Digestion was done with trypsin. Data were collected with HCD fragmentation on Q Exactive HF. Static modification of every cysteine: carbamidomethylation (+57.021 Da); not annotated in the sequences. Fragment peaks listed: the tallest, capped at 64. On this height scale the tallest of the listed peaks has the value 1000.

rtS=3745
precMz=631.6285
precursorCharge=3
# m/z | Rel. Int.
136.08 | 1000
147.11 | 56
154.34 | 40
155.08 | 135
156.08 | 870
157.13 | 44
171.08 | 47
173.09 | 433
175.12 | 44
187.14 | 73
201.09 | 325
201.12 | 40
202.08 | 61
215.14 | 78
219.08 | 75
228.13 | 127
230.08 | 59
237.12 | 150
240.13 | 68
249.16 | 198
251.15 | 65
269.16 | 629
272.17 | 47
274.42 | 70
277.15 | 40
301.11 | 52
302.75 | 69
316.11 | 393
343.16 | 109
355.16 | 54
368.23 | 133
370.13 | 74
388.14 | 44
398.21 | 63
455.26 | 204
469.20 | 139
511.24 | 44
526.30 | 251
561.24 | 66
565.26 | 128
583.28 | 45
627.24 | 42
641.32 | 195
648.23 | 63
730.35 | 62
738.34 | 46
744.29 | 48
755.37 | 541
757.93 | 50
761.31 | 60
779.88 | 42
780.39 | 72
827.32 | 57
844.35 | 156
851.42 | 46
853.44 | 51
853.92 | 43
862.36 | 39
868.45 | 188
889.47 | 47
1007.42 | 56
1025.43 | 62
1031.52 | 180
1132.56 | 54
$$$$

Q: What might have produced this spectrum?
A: {"AEDMSNLTYLNDASVLH": "99%"}

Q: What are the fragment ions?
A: {"136.08": "immonium Y", "156.08": "y1", "173.09": "a2", "187.14": "internal LT-CO", "201.09": "b2", "202.08": "internal SN", "215.14": "internal LT", "219.08": "internal MS", "228.13": "y4(2+)", "230.08": "internal ND", "249.16": "internal YL-CO", "251.15": "y2-H2O", "269.16": "y2", "277.15": "internal YL", "301.11": "internal NDA", "316.11": "b3", "343.16": "internal LND", "368.23": "y3", "455.26": "y4", "526.30": "y5", "641.32": "y6", "648.23": "b6", "738.34": "y7-NH3", "744.29": "b7-NH3", "755.37": "y7", "761.31": "b7", "780.39": "y14-H2O(2+)", "844.35": "b8-H2O", "851.42": "y8-NH3", "862.36": "b8", "868.45": "y8", "1007.42": "b9-H2O", "1025.43": "b9", "1031.52": "y9", "1132.56": "y10"}

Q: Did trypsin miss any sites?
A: Zero missed sites.

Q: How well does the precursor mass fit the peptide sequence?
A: The m/z calculates to 631.6280, so the error is +0.8 ppm.

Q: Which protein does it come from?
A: RH59876p (Mhc-RB, B8A423), residues 88 to 104; number of other genes with the same peptide: 2.

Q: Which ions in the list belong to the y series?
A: y1, y2, y3, y4, y5, y6, y7, y8, y9 and y10.